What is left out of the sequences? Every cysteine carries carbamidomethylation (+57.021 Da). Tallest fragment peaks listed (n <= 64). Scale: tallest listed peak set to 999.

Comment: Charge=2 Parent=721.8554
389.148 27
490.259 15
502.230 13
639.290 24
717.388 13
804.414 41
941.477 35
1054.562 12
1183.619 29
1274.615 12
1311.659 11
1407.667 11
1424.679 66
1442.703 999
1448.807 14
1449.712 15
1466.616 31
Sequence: MEQLHSQVQSQK (prob. 90%)
Modifications: none
Elemental formula: C59H99N19O21S
Calculated monoisotopic mass: 1441.6984 Da
Precursor error: -1.5 ppm
Matched intensity: 87%
Source protein: Centrosomal protein of 85 kDa (Cep85, Q8BMK0)
Residues: 589-600
Precursor neutral mass: 1441.696 Da
Residues whose order the peaks leave open: E2-Q3, Q7-V8, Q9-K12
Assignments: 389.148 = b3; 490.259 = y4; 502.230 = b4; 639.290 = b5; 717.388 = y6; 804.414 = y7; 941.477 = y8; 1054.562 = y9; 1311.659 = y11; 1442.703 = p

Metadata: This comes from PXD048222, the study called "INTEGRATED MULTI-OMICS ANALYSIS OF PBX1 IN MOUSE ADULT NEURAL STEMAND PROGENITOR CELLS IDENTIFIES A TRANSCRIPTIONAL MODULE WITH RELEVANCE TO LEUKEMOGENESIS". The origin of the sample is Mus musculus. Digestion: trypsin. Data were collected on timsTOF Pro 2. Note that fragments of known charge are reported as if singly charged.